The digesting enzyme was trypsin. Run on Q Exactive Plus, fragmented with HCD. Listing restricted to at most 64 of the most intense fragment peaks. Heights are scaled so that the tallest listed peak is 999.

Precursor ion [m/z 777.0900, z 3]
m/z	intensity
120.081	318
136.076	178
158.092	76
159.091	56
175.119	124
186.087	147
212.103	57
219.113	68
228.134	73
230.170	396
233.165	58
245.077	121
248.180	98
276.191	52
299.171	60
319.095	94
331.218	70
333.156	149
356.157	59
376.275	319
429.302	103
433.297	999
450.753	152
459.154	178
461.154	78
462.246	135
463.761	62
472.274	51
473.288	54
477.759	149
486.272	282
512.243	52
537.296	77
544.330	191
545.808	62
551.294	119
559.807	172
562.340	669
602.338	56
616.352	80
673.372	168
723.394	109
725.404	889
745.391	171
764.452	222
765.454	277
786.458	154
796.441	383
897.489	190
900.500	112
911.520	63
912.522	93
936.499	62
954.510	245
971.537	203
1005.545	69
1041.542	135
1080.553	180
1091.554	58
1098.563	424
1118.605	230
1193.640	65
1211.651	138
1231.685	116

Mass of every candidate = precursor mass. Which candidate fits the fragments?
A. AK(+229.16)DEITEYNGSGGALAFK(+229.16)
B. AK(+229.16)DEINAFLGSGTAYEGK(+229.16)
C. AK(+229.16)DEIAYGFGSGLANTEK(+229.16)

Best fit: B

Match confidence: highly likely, 95%
Labelled peaks:
mz,ion
376.275,y1
433.297,y2
562.340,y3
725.404,y4
796.441,y5
897.489,y6
954.510,y7
477.759,y7(2+)
1041.542,y8
1098.563,y9
1211.651,y10
429.302,b2
544.330,b3
673.372,b4
786.458,b5
900.500,b6
450.753,b6(2+)
971.537,b7
486.272,b7(2+)
1118.605,b8
559.807,b8(2+)
1231.685,b9
616.352,b9(2+)
936.499,y7-H2O
1080.553,y9-H2O
1193.640,y10-H2O
551.294,b8-NH3(2+)
158.092,internal-NA-CO
186.087,internal-NA
219.113,internal-AF
228.134,internal-IN
245.077,internal-DE
299.171,internal-INA
333.156,internal-NAF
602.338,internal-K(+229.16)DE
120.081,imm(F)
136.076,imm(Y)
230.170,cleaved tag